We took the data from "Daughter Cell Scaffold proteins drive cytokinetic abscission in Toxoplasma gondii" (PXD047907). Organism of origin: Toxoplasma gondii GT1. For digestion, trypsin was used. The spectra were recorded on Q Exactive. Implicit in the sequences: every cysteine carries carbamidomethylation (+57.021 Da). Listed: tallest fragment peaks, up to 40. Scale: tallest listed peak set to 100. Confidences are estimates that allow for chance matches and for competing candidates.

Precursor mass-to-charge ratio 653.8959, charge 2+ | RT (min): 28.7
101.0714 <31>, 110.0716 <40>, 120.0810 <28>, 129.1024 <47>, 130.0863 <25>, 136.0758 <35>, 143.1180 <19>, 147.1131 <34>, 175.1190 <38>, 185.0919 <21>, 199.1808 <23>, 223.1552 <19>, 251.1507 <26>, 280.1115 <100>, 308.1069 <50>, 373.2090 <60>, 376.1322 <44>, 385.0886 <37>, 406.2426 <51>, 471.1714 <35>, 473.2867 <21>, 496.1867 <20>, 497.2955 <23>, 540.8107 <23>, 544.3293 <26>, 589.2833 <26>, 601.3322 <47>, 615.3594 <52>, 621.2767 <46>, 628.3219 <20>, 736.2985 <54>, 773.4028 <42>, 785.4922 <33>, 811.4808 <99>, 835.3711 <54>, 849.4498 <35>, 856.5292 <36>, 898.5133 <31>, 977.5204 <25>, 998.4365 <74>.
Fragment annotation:
m/z 147.1131: y1 +K
m/z 785.4922: y8
m/z 856.5292: y9 +A
m/z 497.2955: y10++ +H
m/z 540.8107: y11++ +S
m/z 129.1024: y1-H2O
m/z 130.0863: y1-NH3
m/z 199.1808: a2
m/z 110.0716: imm. H
Peptide call: LISHAGALVNLAK (confidence 90%)
PTMs: none | Theoretical neutral mass: 1305.7769 Da | Explained intensity: 18% | Backbone bonds with an ion: 5 of 12 | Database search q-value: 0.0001 | Taxon: Toxoplasma gondii | Observed mass: 1305.777 Da | Order taken from the database: G6-A12